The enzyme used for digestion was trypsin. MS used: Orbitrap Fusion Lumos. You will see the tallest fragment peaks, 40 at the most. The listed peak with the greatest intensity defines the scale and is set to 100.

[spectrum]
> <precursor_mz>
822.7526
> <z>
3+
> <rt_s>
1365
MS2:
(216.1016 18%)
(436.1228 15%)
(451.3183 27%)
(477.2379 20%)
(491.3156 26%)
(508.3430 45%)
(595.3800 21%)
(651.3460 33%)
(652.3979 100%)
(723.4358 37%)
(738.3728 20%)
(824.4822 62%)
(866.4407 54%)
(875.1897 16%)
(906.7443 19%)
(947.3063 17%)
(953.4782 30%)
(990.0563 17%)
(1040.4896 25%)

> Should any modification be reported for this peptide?
Affirmative: a TMTpro tag on the N-terminus, carbamidomethylation on C3 and a TMTpro tag on K19.

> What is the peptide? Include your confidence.
(+304.21)-SVC(+57.02)SQSSSNSSQVTAGSGK(+304.21) [confident]

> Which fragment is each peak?
451.3183  y1+
508.3430  y2+
595.3800  y3+
652.3979  y4+
723.4358  y5+
824.4822  y6+
491.3156  b2+
651.3460  b3+
738.3728  b4+
866.4407  b5+
953.4782  b6+
1040.4896  b7+

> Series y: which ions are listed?
y1, y2, y3, y4, y5 and y6.

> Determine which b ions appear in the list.
b2, b3, b4, b5, b6 and b7.